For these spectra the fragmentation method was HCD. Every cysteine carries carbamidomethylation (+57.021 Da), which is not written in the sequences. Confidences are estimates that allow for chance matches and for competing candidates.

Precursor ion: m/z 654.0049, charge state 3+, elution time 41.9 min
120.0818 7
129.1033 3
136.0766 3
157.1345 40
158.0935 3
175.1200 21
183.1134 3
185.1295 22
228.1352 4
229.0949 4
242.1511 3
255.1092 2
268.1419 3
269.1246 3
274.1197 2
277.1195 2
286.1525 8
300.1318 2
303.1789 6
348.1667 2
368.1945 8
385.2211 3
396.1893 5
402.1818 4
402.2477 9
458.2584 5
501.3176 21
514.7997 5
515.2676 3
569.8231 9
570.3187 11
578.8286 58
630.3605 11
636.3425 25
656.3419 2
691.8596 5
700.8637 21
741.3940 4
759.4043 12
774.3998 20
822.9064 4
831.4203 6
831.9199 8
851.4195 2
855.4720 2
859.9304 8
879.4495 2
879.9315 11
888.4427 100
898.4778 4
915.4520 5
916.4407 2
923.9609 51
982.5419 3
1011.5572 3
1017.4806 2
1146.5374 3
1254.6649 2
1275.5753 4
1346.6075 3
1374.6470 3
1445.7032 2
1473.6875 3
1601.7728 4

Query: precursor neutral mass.
(m/z − 1.00728) × 3 = 1958.993 Da.

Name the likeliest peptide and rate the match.
IAGGNFEDQLREEVVQR
Assignment confidence: 99%

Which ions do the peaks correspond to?
120.08 imm F, 157.13 a2, 158.09 y1-NH3, 175.12 y1, 185.13 b2, 228.14 internal VQ, 229.09 internal GGN, 242.15 b3, 277.12 internal FE, 286.15 y2-NH3, 300.13 internal AGGN, 303.18 y2, 385.22 y3-NH3, 396.19 b5-NH3, 402.25 y3, 458.26 y7^2, 501.32 y4, 514.80 y8^2, 569.82 y9-H2O^2, 570.32 y9-NH3^2, 578.83 y9^2, 630.36 y5, 636.34 y10^2, 691.86 y11-H2O^2, 700.86 y11^2, 741.39 y6-H2O, 759.40 y6, 774.40 y12^2, 822.91 y13-NH3^2, 831.42 y13^2, 831.92 y13^2+i, 851.42 y14-NH3^2, 859.93 y14^2, 879.93 y15-NH3^2, 888.44 y15^2, 898.48 y7-NH3, 915.45 y16-NH3^2, 923.96 y16^2, 1011.56 y8-NH3

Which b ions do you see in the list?
b2 and b3.